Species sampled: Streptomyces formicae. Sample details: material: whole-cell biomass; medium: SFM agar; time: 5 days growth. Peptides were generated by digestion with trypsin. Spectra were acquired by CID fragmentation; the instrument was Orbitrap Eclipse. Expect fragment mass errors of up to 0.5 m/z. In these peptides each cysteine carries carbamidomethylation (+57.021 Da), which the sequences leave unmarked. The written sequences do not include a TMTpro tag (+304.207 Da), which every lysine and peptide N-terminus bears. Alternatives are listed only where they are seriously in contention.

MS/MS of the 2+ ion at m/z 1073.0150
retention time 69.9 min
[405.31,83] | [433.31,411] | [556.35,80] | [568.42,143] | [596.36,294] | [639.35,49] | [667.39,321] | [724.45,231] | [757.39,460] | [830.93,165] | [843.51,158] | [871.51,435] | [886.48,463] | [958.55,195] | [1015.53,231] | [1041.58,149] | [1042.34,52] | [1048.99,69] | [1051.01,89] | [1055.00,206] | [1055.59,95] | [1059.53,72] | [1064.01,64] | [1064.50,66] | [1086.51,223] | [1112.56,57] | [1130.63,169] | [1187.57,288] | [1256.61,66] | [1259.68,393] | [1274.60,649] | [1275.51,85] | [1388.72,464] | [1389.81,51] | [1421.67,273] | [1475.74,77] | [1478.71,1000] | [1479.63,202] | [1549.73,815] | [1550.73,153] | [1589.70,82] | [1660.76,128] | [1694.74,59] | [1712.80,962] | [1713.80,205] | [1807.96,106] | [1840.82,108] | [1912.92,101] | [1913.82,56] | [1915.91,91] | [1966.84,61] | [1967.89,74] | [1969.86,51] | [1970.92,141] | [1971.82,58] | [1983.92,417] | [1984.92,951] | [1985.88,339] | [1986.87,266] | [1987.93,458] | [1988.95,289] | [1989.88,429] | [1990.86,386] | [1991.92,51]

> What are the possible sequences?
1) QYAGFSTAEESNAFYR 99%

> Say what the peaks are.
  405.31 a1
  433.31 b1
  556.35 y4
  568.42 a2
  596.36 b2
  639.35 a3
  667.39 b3
  724.45 b4
  757.39 y6
  843.51 a5
  871.51 b5
  886.48 y7
  958.55 b6
  1015.53 y8
  1041.58 b7-18
  1059.53 b7
  1064.01 precursor-18(2+)
  1086.51 y9
  1112.56 b8-18
  1130.63 b8
  1187.57 y10
  1256.61 y11-18
  1259.68 b9
  1274.60 y11
  1275.51 y11 M+1
  1388.72 b10
  1389.81 b10 M+1
  1421.67 y12
  1475.74 b11
  1478.71 y13
  1479.63 y13 M+1
  1549.73 y14
  1550.73 y14 M+1
  1589.70 b12
  1660.76 b13
  1694.74 y15-18
  1712.80 y15
  1713.80 y15 M+1
  1807.96 b14
  1970.92 b15
  1971.82 b15 M+1

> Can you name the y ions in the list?
y4, y6, y7, y8, y9, y10, y11, y12, y13, y14 and y15.

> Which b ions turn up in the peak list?
b1, b2, b3, b4, b5, b6, b7, b8, b9, b10, b11, b12, b13, b14 and b15.

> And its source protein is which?
methylmalonyl-CoA mutase (KY5_0406, A0A291Q1Q7), residues 91 to 106 (not unique: other genes encoding it, 1).

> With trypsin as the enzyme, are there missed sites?
None were missed.